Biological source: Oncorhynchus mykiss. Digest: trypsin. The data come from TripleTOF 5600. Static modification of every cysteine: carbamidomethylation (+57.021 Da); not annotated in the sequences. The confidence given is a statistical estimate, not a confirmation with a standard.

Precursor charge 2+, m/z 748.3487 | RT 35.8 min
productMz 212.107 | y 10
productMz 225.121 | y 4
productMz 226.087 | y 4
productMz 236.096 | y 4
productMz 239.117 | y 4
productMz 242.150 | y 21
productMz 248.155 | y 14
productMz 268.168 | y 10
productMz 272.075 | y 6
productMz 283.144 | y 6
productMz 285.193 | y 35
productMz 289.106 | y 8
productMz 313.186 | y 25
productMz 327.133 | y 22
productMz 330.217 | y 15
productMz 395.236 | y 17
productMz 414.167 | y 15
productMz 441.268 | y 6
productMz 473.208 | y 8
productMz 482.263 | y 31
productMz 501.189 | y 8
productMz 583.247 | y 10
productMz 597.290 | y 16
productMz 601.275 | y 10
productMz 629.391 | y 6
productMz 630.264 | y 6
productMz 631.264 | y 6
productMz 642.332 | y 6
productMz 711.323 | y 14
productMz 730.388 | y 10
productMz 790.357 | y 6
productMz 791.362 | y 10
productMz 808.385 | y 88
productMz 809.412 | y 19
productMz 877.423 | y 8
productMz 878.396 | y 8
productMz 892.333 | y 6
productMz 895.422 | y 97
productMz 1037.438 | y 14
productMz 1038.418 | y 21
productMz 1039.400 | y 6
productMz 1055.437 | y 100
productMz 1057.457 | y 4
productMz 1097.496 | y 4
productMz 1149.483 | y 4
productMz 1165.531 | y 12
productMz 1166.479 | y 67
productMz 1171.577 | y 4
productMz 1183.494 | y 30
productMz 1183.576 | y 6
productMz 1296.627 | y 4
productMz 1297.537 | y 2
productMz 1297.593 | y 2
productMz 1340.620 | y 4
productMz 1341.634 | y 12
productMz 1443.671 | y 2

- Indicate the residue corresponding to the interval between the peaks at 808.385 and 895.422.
  A difference of 87.037 is observed; it matches serine (S), residue mass 87.032.

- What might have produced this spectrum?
  - AGALQCSPNDSFTK | 99%

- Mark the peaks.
  1055.437,y9
895.422,y8
808.385,y7
1166.479,y10-NH3
285.193,a4
482.263,y4
1183.494,y10
313.186,b4
1038.418,y9-NH3
242.150,int LQ
395.236,y3
597.290,y5
711.323,y6
1037.438,y9-H2O
583.247,y10-H2O++
601.275,b6
791.362,y7-NH3
878.396,y8-NH3